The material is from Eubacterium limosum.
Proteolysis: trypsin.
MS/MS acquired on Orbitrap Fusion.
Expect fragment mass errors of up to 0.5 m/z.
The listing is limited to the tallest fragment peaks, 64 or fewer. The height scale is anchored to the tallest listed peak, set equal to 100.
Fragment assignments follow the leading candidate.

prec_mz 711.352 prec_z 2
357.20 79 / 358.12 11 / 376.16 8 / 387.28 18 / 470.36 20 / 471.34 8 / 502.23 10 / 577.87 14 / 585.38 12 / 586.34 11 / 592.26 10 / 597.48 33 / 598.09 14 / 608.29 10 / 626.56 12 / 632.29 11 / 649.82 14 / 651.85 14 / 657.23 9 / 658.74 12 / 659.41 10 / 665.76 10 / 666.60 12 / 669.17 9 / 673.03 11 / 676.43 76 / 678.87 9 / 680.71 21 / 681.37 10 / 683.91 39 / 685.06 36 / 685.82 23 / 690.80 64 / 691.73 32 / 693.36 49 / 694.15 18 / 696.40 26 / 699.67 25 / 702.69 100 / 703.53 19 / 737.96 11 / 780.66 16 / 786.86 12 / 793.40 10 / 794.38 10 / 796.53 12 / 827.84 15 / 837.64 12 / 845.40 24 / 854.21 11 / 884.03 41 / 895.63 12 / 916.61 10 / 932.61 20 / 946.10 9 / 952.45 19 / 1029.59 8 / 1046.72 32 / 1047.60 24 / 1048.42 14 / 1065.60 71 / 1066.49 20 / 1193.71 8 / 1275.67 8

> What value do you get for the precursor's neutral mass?
1420.689 Da, where the mass equals 2 times (m/z − 1.00728).

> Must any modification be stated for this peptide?
No modification to report.

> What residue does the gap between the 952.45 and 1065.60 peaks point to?
Observed 113.15, residue mass 113.08, matched to leucine or isoleucine (L/I).

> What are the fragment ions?
357.20 -> y3 | 470.36 -> y4 | 585.38 -> y5 | 845.40 -> y7 | 932.61 -> y8 | 1046.72 -> y9 | 1193.71 -> y10 | 597.48 -> y10++ | 376.16 -> b3 | 952.45 -> b8 | 1065.60 -> b9 | 1275.67 -> b11 | 1029.59 -> y9-NH3 | 702.69 -> precursor-H2O++ | 358.12 -> y3 iso1 | 471.34 -> y4 iso1 | 1066.49 -> b9 iso1

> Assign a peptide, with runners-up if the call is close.
DLFNSMEDLPIK
P(correct): 0.99

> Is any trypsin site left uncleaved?
It has none.

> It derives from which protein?
Multidrug ABC transporter ATP-binding protein (B2M23_02360, A0AAC9QRK6), residues 115 to 126; the same sequence is also encoded elsewhere (other genes: 2).